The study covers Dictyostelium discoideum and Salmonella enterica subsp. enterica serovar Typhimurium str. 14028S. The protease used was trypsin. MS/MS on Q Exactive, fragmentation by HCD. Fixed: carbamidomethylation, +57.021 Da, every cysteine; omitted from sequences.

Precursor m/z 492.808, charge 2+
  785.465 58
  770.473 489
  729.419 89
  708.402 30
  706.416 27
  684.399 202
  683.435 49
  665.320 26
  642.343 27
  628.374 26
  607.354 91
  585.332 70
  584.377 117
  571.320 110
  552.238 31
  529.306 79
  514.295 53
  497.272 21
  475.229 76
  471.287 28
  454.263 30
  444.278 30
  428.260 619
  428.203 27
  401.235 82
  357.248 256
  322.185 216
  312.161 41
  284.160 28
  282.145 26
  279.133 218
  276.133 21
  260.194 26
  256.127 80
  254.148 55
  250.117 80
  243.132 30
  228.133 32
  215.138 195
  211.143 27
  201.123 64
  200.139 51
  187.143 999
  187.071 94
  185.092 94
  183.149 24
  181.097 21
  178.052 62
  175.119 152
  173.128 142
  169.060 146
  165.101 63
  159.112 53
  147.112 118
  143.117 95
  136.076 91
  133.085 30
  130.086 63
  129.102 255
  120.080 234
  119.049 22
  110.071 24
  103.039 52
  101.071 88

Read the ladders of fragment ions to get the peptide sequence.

With a charge of 2+, the precursor at m/z 492.808 amounts to 983.601 Da as a neutral molecule.

y series, C-terminal end first, starting from the mass of water plus a proton (19.018):
y1 147.112: +128.094 = K
y2 260.194: +113.082 = L/I
y3 357.248: +97.054 = P
y4 471.287: +114.039 = N
y5 584.377: +113.090 = L/I
y6 683.435: +99.058 = V
y7 770.473: +87.038 = S
Interval from the last y ion to the full peptide (MH+): 214.14 = maybe L/I + T; order not shown

b ions in order from the N-terminus, measured from a proton (1.007):
b2 215.138: +214.131 = maybe L/I + T; order not shown
b 401.235: +186.097 = maybe W, or S + V; order not shown
b 628.374: +227.139 = maybe A + R, or L/I + N, or Q + V; order not shown
End of the b ladder to MH+ - H2O: 338.22 = an open gap

What the steps support is <214.131>SVLNPLK; they leave the rest open. Leu and Ile weigh the same, so both are written L.

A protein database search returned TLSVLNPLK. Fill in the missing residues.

The gap of 214.131 is TL, calculated 214.132.
Whole peptide: calculated 983.602 Da, measured 983.601.

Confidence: 0.99
Explained peaks: [(129.102, "y1-H2O"), (130.086, "y1-NH3"), (147.112, "y1"), (187.143, "a2"), (215.138, "b2"), (260.194, "y2"), (284.160, "b3-H2O"), (357.248, "y3"), (401.235, "b4"), (454.263, "y4-NH3"), (471.287, "y4"), (584.377, "y5"), (628.374, "b6"), (683.435, "y6"), (708.402, "b7-NH3"), (770.473, "y7")]